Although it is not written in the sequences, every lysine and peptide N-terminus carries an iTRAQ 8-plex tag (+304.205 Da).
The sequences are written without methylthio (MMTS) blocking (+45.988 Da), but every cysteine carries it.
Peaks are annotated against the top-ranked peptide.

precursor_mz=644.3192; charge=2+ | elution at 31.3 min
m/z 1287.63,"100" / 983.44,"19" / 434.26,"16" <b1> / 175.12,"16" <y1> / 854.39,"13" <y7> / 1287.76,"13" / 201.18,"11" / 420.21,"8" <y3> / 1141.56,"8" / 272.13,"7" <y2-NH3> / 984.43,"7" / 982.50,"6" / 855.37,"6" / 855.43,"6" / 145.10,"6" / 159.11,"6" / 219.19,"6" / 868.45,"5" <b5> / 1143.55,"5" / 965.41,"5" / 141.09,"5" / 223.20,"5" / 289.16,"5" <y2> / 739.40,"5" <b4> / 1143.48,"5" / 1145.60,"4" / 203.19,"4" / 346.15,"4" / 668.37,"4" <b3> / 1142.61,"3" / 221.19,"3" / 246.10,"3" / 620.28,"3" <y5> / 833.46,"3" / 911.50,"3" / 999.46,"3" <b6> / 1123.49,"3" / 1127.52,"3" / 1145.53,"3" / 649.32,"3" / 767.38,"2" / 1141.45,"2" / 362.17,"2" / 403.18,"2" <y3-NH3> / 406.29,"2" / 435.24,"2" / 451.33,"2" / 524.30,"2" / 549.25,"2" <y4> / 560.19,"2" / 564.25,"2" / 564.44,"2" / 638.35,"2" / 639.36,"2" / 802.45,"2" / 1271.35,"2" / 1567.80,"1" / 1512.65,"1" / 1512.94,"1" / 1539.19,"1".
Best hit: ESFAEMNR [confident]
Molecular formula: C47[13C]7H86N15[15N]O18S; Calculated mass: 1286.6232 Da; Precursor mass error: +0.5 ppm; Bond coverage: 6 of 7; Protein match: Cytochrome c oxidase subunit 4 isoform 1, mitochondrial (COX4I1, P13073); Protein positions: 88-95; Measured neutral mass: 1286.624 Da

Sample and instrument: The sample was sourced from Homo sapiens. Recorded for this sample: strain: Calu-3; material: cells. Proteins were digested with trypsin. The experiment used TripleTOF 5600 as its mass spectrometer.